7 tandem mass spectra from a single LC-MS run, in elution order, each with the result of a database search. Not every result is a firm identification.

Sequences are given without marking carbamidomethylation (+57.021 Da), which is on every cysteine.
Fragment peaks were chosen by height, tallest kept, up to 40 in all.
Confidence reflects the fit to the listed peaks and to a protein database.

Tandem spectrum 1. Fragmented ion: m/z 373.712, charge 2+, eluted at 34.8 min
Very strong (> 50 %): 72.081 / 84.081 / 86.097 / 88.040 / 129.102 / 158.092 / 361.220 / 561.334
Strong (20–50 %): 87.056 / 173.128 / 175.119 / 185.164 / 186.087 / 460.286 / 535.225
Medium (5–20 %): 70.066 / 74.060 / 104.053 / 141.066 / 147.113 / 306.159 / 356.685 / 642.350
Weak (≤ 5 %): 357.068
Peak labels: immonium V = 72.08 | immonium T = 74.06 | a1 = 87.06 | a2 = 158.09 | y1 = 175.12 | b2 = 186.09 | y3 = 361.22 | y4 = 460.29 | y5 = 561.33
Shortlist:
1. NATVSVR | 80%

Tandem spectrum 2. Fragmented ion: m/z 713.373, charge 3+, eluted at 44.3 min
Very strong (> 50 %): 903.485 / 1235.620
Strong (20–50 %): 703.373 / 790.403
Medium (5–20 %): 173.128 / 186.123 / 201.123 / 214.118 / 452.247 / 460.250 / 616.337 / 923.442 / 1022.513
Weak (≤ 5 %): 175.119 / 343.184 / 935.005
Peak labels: y1 = 175.12 | b8²⁺ = 452.25 | b7 = 790.40 | b8 = 903.49 | b12 = 1235.62
Shortlist:
1. GAPHLWQITSSGIKNEFPR | 60%

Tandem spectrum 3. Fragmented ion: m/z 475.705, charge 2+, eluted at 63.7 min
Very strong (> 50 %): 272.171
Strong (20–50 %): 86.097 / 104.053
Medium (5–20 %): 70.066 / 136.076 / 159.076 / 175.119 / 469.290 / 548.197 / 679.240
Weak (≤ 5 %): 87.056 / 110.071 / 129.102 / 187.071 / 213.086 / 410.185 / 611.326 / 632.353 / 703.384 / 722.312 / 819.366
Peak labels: immonium P = 70.07 | immonium M = 104.05 | immonium Y = 136.08 | y1 = 175.12 | internal-PD = 213.09 | y2 = 272.17 | y7²⁺ = 410.19 | internal-PDGYD = 548.20 | b6 = 679.24 | y6 = 722.31 | y7 = 819.37
Shortlist:
1. MPDGYDPR | 70%
Probable co-eluting peptide: RQLAYAINNVHK, 3+, precursor 476.27. Ions: b4 = 469.29 | y5 = 611.33 | b5 = 632.35 | b6 = 703.38

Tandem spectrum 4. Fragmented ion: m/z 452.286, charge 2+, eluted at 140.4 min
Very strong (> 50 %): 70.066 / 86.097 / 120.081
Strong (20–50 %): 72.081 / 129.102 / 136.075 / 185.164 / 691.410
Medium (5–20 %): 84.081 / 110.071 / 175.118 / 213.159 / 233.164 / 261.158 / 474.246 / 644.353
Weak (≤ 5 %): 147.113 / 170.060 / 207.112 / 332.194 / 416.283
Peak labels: immonium V = 72.08 | immonium K-NH3 = 84.08 | immonium L/I = 86.10 | immonium F = 120.08 | y1-H2O = 129.10 | y1 = 147.11 | a2 = 185.16 | b2 = 213.16 | y4 = 416.28 | y6 = 691.41
Shortlist:
1. LVFQGVLK | 40%

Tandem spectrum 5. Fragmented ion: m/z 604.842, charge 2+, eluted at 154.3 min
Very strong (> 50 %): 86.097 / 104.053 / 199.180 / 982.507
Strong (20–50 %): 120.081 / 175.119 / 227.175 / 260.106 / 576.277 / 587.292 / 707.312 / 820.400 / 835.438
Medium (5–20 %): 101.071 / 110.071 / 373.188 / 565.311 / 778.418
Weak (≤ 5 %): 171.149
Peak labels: immonium L/I = 86.10 | immonium F = 120.08 | y1 = 175.12 | a2 = 199.18 | b2 = 227.18 | y5 = 565.31 | y8 = 778.42 | y9 = 835.44 | y10 = 982.51
Shortlist:
1. LIFGGGVVYGAR | 90%
Calculated mass: 1207.6713 Da
Share of listed intensity explained: 60%
From protein: Gamma-glutamylputrescine oxidase (puuB, Q88K44)
Position in protein: 297-308
Protein's organism: Pseudomonas putida
Probable co-eluting peptide: AGMQIMGDWAK, 2+, precursor 604.28. Ions: b3 = 260.11 | y5 = 576.28 | y6 = 707.31 | y7 = 820.40

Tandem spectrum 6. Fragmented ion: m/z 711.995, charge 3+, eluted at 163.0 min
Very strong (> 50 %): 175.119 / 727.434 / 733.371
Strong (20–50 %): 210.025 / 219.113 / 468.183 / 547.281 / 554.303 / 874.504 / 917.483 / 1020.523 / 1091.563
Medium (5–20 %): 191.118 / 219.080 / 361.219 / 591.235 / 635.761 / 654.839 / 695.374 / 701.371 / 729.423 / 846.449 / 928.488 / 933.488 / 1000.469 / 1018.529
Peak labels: y1 = 175.12 | y3 = 361.22 | b8-H2O²⁺ = 468.18 | y5 = 547.28 | b11-H2O²⁺ = 635.76 | y7 = 846.45 | y8 = 917.48 | y9 = 1018.53
Shortlist:
1. QAHGCHFDYTALWADVSR | 45%
2. QAHGCHFNYTALWADVSR as its M+1 isotope | 40%

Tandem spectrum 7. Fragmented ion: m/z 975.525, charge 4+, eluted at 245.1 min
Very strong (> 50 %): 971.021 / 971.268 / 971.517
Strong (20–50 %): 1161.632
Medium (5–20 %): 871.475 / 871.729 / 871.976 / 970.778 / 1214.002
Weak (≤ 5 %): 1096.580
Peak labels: none made
Shortlist: no confident match

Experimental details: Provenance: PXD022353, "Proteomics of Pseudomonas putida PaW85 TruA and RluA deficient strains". The sample derives from Pseudomonas putida KT2440. Experimental condition: strain: PaW85 (KT2440 isogenic); material: whole cells; genotype: truA deletion; medium: M9 glucose + casamino acids; time: mid-log phase. Proteins were proteolysed with trypsin. The peptides were measured on LTQ Orbitrap XL.